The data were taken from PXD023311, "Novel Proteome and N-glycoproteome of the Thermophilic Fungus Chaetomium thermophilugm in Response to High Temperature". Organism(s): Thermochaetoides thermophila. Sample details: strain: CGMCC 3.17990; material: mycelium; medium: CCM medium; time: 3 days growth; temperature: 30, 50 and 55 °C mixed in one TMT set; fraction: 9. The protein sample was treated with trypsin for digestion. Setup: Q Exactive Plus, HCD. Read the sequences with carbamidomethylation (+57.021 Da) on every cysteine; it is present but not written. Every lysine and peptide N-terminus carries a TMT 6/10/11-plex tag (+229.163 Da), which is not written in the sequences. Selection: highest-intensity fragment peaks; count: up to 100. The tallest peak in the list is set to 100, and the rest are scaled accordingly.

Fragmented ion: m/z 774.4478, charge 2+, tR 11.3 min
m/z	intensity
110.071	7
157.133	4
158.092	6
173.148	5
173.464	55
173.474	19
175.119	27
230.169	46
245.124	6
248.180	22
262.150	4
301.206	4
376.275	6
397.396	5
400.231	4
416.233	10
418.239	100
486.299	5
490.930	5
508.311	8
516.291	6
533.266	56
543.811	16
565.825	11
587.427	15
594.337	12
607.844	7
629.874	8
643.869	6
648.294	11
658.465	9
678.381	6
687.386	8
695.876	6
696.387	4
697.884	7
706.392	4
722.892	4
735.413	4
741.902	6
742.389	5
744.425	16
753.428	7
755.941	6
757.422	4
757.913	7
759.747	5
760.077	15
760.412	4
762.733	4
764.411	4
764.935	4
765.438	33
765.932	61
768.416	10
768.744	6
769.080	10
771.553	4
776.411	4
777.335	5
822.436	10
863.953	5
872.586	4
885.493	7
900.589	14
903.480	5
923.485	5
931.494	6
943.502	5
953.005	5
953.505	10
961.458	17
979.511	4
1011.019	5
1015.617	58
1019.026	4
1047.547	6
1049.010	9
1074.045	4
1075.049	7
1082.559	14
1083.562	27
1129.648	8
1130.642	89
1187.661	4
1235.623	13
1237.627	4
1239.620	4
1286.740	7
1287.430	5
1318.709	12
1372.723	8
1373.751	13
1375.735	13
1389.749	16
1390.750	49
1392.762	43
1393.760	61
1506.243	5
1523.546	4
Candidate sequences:
1. KALEDDGVSR - 0.90
PTMs: only the fixed ones | Molecular formula: C60[13C]8H116N16[15N]2O22 | Theoretical neutral mass: 1546.8721 Da | Cleavages seen: 9 of 9 | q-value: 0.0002 | Protein match: 3-hydroxy-3-methylglutaryl coenzyme A reductase (CTHT_0055290, G0SBZ0) | Residues: 436-445 | Protein's organism: Chaetomium thermophilum
Fragment assignments:
m/z 158.092: y1-NH3
m/z 175.119: y1
m/z 230.169: tag ion
m/z 245.124: y2-NH3
m/z 262.150: y2
m/z 400.231: y4-H2O
m/z 418.239: y4
m/z 508.311: b5^2
m/z 533.266: y5
m/z 565.825: b6^2
m/z 587.427: b1
m/z 594.337: b7^2
m/z 643.869: b8^2
m/z 648.294: y6
m/z 658.465: b2
m/z 678.381: b9-H2O^2
m/z 687.386: b9^2
m/z 765.438: prec-H2O^2
m/z 765.932: prec-NH3^2
m/z 771.553: b3
m/z 777.335: y7
m/z 900.589: b4
m/z 961.458: y9
m/z 1015.617: b5
m/z 1130.642: b6
m/z 1187.661: b7
m/z 1286.740: b8